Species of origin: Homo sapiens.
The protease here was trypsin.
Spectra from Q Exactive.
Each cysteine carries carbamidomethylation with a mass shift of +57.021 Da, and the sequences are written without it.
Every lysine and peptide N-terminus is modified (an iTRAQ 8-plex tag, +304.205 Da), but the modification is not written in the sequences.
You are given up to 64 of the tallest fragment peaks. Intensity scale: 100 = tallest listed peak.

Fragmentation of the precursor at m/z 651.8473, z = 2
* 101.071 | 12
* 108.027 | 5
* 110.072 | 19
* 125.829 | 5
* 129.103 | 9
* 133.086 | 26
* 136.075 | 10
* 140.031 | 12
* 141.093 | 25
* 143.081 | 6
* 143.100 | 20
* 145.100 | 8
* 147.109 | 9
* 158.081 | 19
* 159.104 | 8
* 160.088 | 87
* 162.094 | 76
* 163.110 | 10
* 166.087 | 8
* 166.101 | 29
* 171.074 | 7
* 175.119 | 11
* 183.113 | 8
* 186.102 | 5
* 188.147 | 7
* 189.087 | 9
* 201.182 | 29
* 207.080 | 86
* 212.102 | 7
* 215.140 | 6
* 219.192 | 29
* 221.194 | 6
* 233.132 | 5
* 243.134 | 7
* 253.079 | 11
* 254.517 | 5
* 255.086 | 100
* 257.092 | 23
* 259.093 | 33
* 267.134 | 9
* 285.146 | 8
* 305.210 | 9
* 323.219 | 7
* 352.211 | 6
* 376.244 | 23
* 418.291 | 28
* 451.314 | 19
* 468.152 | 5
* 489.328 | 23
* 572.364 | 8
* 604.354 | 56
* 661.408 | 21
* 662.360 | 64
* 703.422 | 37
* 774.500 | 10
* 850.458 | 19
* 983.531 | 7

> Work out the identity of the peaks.
- 166.087: y1 +F
- 267.134: y2 +T
- 376.244: b1 +A
- 489.328: b2 +L
- 604.354: b3 +D
- 703.422: b4 +V
- 850.458: b5 +M(ox)
- 305.210: whole tag

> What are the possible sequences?
ALDVM(ox)VSTF
Confidence in the match: 99%
Alternative assignments: nothing close

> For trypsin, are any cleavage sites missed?
No missed sites.

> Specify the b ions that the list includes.
b1, b2, b3, b4 and b5.

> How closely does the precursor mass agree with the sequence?
The expected m/z is 651.8495, making the error -3.3 ppm.

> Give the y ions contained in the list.
y1 and y2.